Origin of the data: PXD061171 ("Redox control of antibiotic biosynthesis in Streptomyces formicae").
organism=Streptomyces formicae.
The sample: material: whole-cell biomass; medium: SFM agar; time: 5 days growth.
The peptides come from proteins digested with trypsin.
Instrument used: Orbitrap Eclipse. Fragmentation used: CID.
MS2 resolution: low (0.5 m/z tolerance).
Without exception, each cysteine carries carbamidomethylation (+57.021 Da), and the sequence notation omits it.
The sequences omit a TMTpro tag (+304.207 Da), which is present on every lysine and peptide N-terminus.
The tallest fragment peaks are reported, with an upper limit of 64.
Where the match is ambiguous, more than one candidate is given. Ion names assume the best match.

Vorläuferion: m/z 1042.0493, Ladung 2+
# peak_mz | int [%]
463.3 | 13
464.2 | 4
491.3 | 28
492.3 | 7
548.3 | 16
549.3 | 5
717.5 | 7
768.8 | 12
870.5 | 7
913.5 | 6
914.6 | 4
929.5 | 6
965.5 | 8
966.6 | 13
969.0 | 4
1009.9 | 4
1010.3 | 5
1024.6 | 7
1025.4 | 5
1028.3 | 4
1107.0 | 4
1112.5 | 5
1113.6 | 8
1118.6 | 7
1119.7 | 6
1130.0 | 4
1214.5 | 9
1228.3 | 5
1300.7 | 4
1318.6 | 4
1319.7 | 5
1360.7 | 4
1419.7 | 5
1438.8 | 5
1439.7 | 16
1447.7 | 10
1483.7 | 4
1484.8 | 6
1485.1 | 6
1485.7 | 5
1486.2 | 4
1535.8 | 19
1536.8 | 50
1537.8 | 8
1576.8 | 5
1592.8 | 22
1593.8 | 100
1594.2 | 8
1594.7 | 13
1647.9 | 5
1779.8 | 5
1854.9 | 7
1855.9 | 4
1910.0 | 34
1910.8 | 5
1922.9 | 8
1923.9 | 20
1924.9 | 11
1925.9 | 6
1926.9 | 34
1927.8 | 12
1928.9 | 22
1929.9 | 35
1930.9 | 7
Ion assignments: y8 (965.5), y9 +F (1112.5), y12 +PQT (1438.8), y13 +P (1535.8), y13(2+) (768.8), y14 +G (1592.8), b1 +W (491.3), b2 +G (548.3), b5 +PPQ (870.5), b7 +TF (1118.6), b9 +SL (1318.6), b9-H2O (1300.7), a1 (463.3), b1+i (492.3), b2+i (549.3), b7+i (1119.7)
Peptide call: WGPPQTFSLQSLFDR
Match probability: 99%
Modifications: only the fixed ones; Formula: C91[13C]7H144N22[15N]2O26; Precursor mass error: -0.9 ppm; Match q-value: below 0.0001; From protein: Uncharacterized protein (KY5_0409c, A0A291Q1P1); Position in protein: 75-89; Protein's organism: Streptomyces formicae; Order not shown by the fragments: P4-Q5, S8-L9, Q10-R15